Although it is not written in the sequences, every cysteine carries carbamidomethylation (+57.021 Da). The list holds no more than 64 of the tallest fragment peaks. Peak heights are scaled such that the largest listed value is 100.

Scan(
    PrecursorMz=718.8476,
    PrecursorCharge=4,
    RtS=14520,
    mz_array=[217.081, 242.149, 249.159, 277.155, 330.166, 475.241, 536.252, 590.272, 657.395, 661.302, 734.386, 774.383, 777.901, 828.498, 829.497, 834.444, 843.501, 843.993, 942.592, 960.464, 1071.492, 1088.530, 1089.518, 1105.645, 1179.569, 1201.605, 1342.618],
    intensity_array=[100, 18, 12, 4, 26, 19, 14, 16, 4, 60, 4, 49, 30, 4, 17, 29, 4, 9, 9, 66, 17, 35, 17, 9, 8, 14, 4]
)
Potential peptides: {"SELYIEQDHLSADAVLQWLADYHR": "fairly high, 90%"}
PTMs: none
Theoretical neutral mass: 2871.3828 Da
Mass error: -7.5 ppm
Explained intensity: 75%
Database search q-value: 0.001
Measured neutral mass: 2871.361 Da
Peak labels: 217.081 [b2] | 960.464 [y7] | 661.302 [y5] | 774.383 [y6] | 1088.530 [y8] | 330.166 [b3] | 475.241 [y3] | 242.149 [int LQ] | 1071.492 [y8-NH3] | 590.272 [y4] | 536.252 [y8-NH3 2+] | 1201.605 [y9] | 249.159 [int LY-CO] | 277.155 [int LY]

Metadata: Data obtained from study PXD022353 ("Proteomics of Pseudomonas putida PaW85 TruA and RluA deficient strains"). Material from Pseudomonas putida KT2440 was analysed. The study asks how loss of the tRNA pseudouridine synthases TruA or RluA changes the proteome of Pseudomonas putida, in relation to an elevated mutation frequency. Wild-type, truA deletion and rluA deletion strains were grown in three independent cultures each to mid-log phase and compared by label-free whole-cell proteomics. Sample details: strain: PaW85 (KT2440 isogenic); material: whole cells; genotype: wild type; medium: M9 glucose + casamino acids; time: mid-log phase. The proteins had been digested by trypsin. The data come from LTQ Orbitrap XL.